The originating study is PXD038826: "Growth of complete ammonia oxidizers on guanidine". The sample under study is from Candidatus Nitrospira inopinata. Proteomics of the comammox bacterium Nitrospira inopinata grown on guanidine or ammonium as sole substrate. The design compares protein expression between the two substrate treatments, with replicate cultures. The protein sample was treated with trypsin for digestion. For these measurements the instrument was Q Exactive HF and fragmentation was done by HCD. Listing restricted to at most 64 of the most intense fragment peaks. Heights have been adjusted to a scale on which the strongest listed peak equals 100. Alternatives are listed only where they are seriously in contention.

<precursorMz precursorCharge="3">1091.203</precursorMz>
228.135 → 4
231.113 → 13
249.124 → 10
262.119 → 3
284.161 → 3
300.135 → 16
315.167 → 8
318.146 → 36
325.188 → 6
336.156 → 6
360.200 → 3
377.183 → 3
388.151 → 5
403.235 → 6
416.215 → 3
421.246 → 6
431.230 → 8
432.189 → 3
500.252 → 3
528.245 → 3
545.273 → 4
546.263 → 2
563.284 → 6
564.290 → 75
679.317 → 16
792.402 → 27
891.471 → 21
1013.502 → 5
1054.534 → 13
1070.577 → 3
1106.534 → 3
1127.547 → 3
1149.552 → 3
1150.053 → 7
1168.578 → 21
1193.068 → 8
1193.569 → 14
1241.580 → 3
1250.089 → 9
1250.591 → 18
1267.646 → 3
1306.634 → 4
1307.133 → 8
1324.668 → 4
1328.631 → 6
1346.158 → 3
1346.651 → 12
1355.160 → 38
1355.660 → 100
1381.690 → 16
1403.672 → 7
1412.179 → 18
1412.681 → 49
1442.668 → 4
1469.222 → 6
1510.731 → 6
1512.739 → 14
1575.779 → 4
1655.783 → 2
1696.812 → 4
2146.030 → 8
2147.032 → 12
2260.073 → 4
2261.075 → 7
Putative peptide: FTSINPLNSSTRQEWEGGVNYVIDGFNAR
Reliability: 0.99
Mods: none
Share of listed intensity explained: 83%
Bonds covered: 20 of 28
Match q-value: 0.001
Source protein: Short chain amide porin (NITINOP_3364, A0A0S4KWX2)
Peak labels: [(1355.660, "y24 2+ isotope"), (564.290, "y5"), (1412.681, "y25 2+ isotope"), (1355.160, "y24 2+"), (318.146, "b3-H2O"), (792.402, "y7"), (1168.578, "y10"), (891.471, "y8"), (1250.591, "y22 2+ isotope"), (1412.179, "y25 2+"), (1381.690, "y13"), (679.317, "y6"), (1193.569, "y21 2+ isotope"), (1054.534, "y9"), (231.113, "b2-H2O"), (1346.651, "y24-NH3 2+"), (249.124, "b2"), (1250.089, "y22 2+"), (431.230, "b4-H2O"), (315.167, "internal SIN"), (1307.133, "y23 2+ isotope"), (1193.068, "y21 2+"), (1403.672, "y25-NH3 2+"), (1150.053, "y20 2+ isotope"), (336.156, "b3"), (1510.731, "y14"), (325.188, "internal INP"), (563.284, "b5"), (1324.668, "y12"), (1696.812, "y15"), (1575.779, "b14"), (545.273, "b5-H2O"), (228.135, "internal IN"), (1306.634, "y23 2+"), (1267.646, "y11"), (1241.580, "y22-NH3 2+"), (360.200, "y3"), (1149.552, "y20 2+"), (377.183, "internal VNY"), (416.215, "internal TSIN"), (262.119, "internal FN")]